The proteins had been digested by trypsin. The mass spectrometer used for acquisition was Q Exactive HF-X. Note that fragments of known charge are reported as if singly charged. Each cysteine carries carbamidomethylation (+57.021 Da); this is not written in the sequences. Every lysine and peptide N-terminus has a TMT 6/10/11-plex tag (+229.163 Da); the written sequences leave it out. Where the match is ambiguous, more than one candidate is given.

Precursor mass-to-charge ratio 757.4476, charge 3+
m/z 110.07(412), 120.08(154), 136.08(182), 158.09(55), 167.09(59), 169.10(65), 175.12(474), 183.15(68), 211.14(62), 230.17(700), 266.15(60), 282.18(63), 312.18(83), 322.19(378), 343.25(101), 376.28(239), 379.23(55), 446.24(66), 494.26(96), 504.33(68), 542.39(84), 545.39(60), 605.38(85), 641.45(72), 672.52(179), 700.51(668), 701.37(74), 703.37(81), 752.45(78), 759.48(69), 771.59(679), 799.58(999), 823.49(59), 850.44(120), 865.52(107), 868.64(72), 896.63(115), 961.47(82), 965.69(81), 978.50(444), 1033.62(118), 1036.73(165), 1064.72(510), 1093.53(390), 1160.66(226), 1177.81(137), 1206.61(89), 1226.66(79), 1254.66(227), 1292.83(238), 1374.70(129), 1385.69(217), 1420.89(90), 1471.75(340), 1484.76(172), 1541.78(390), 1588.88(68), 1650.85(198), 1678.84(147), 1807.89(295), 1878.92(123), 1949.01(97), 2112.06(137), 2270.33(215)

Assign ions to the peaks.
175.12 -> y1; 703.37 -> y6; 850.44 -> y7; 978.50 -> y8; 1093.53 -> y9; 1206.61 -> y10; 1374.70 -> y12; 1471.75 -> y13; 343.25 -> b1; 700.51 -> b2; 799.58 -> b3; 896.63 -> b4; 1064.72 -> b6; 1177.81 -> b7; 1292.83 -> b8; 1420.89 -> b9; 158.09 -> y1-NH3; 961.47 -> y8-NH3; 672.52 -> a2; 771.59 -> a3; 868.64 -> a4; 1036.73 -> a6; 2270.33 -> parent; 169.10 -> PA internal; 266.15 -> PPA internal; 282.18 -> PAI internal; 379.23 -> PPAI internal; 494.26 -> PPAIN[Deamidated] internal; 120.08 -> imm F; 230.17 -> tag ion

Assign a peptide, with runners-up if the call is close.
{"LKVPPAIN[Deamidated]QFTQALDR": "very strong, 99%"}

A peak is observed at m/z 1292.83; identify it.
The peak at m/z 1292.83 belongs to b8, i.e. the first 8 residues (LKVPPAIN), charge 1+.